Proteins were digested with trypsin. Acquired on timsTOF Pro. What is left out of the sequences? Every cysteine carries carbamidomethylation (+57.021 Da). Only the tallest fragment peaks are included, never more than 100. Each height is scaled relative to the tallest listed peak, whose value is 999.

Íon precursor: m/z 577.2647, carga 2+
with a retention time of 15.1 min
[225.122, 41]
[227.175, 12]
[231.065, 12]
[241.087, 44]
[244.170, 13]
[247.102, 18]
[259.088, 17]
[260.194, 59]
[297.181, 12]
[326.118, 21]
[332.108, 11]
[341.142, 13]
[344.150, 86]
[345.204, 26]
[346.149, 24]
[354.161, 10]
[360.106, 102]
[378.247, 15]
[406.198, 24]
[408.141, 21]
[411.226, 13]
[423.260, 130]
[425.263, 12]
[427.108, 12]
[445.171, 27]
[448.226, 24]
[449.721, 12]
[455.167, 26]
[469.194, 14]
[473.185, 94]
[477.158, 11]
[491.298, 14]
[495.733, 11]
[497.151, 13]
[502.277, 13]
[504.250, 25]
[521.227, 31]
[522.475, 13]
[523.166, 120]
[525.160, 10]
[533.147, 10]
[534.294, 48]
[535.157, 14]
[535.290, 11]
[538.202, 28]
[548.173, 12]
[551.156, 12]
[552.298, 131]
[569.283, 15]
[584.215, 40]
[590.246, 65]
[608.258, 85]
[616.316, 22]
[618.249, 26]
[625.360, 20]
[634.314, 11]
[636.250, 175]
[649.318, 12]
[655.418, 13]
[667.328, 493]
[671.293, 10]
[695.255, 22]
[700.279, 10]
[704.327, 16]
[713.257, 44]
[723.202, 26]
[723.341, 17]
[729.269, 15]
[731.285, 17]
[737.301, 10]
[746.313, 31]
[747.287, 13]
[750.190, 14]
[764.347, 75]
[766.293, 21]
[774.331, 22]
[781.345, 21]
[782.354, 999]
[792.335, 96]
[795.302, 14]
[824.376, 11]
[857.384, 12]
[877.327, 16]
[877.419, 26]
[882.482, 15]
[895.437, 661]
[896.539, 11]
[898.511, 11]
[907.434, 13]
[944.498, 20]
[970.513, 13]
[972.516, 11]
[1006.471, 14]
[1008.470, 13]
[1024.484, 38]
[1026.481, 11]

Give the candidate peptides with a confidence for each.
EELDDEYLK
Certainty: 0.99
Competing matches: none close

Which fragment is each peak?
260.194 [y2 +LK] | 423.260 [y3 +Y] | 552.298 [y4 +E] | 667.328 [y5 +D] | 782.354 [y6 +D] | 895.437 [y7 +L] | 448.226 [y7^2+] | 1024.484 [y8 +E] | 259.088 [b2 +EE] | 731.285 [b6] | 534.294 [y4-H2O] | 649.318 [y5-H2O] | 764.347 [y6-H2O] | 877.419 [y7-H2O] | 1006.471 [y8-H2O] | 354.161 [b3-H2O] | 469.194 [b4-H2O] | 584.215 [b5-H2O] | 713.257 [b6-H2O] | 406.198 [int. EYL] | 408.141 [int. DEY] | 473.185 [int. ELDD] | 523.166 [int. DDEY]

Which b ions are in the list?
b2 and b6.

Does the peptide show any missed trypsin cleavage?
No, none.